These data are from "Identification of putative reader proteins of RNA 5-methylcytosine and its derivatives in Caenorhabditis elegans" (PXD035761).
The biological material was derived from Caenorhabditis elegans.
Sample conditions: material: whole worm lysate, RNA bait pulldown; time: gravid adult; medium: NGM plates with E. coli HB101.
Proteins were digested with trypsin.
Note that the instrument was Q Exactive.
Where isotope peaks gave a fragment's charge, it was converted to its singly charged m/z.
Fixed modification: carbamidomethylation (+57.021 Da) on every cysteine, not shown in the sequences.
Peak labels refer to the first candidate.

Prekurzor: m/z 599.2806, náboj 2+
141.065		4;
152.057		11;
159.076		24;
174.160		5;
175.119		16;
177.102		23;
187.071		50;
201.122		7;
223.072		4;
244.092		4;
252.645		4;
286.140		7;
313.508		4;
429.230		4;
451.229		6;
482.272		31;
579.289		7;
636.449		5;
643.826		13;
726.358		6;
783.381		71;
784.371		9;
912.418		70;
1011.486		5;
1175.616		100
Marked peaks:
m/z 159.076: a2+
m/z 175.119: y1+
m/z 187.071: b2+
m/z 286.140: b3+
m/z 451.229: y3+
m/z 579.289: y4+
m/z 726.358: y5+
m/z 783.381: y6+
m/z 912.418: y7+
m/z 1011.486: y8+
Possible sequences:
- GEVEGFQFER | firm
Modifications: none | Monoisotopic mass: 1196.5462 Da | Cleavages seen: 7 of 9 | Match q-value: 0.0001 | Protein: FAD-dependent oxidoreductase domain-containing protein 1 (CELE_M04B2.4, Q21504) | Protein positions: 271-280 | Species: Caenorhabditis elegans